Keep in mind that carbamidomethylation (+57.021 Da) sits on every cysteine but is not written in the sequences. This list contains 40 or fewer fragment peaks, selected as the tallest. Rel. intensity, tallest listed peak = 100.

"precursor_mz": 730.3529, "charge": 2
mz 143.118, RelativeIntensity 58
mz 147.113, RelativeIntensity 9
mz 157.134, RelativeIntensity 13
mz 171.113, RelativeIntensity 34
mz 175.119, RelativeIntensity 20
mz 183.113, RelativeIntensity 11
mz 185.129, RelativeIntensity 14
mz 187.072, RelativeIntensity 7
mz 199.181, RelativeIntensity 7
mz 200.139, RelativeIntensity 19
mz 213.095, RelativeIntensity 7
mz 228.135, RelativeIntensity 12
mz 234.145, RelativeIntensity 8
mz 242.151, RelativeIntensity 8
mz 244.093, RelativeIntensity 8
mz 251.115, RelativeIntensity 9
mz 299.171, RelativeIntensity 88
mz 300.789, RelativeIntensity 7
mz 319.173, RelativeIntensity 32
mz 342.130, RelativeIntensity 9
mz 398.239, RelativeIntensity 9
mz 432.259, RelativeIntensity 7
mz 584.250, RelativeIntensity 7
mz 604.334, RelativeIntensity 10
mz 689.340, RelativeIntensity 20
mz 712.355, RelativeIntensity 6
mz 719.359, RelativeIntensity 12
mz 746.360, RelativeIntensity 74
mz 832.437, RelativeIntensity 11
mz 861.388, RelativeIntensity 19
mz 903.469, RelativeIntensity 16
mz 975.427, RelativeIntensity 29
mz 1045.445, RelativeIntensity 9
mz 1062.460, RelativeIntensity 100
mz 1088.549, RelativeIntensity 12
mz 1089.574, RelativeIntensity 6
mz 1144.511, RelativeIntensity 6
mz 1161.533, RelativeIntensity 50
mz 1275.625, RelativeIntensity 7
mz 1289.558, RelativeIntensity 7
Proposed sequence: GIQVSNDGPCLGSR
How sure: 99%
Precursor error: +1.9 ppm
Intensity explained: 74%
From protein: Long-chain-fatty-acid--CoA ligase 1 (Acsl1, P18163)
Location: 100-113
Species: Rattus norvegicus
Residues the ladder does not order: G1-I2, P9-C10, G12-S13
Assignments: 143.118 [a2], 171.113 [b2], 175.119 [y1], 200.139 [internal-QV-CO], 228.135 [internal-QV], 242.151 [internal-IQ], 299.171 [b3], 319.173 [y3], 398.239 [b4], 432.259 [y4], 689.340 [y6], 746.360 [y7], 861.388 [y8], 975.427 [y9], 1045.445 [y10-NH3], 1062.460 [y10], 1144.511 [y11-NH3], 1161.533 [y11]

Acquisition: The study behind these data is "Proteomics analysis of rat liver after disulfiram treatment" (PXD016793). In terms of species, the sample is from Rattus norvegicus. The sample: strain: Sprague-Dawley; material: liver; treatment: disulfiram; dose: 100 mg/kg body weight; medium: standard diet; time: 12 weeks. Proteins were subjected to digestion with trypsin. The spectra come from Q Exactive, and fragmentation was by HCD.